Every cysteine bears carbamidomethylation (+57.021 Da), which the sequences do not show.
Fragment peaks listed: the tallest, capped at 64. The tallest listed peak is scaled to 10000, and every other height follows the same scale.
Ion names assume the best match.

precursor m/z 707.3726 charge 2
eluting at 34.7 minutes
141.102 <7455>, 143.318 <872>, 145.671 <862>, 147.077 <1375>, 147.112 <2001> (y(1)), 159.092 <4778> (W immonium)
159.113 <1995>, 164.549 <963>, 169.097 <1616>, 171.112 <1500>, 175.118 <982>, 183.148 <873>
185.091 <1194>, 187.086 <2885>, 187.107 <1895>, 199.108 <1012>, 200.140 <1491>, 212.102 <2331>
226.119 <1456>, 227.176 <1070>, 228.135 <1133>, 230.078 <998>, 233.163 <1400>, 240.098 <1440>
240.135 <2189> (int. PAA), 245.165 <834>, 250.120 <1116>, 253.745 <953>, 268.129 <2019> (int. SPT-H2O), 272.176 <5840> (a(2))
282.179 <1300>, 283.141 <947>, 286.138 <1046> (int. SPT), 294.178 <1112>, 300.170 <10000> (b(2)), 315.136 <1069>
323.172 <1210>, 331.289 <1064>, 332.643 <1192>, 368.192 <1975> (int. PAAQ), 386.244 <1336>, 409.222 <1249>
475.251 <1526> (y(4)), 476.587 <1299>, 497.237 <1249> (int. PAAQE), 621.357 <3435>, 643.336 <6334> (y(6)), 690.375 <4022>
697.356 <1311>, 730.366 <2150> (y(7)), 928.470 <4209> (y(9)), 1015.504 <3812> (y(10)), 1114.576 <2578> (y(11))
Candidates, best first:
  LWVSPTSPAAQEK (confidence 0.99)
Mods: none
Chemical formula: C64H100N16O20
Monoisotopic mass: 1412.7300 Da
Explained intensity: 46%
Protein: Niemann-Pick type C-related protein 1 (MMYC01_209709, A0A175VRS3)
Observed mass: 1412.731 Da
Stretches of unproven order: L1-W2, P5-T6, P8-A9, A10-E12

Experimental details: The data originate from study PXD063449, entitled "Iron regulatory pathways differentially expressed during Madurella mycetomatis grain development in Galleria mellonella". In terms of species, the sample is from Madurella mycetomatis. Digested with trypsin. Recorded with HCD fragmentation (instrument: Q Exactive).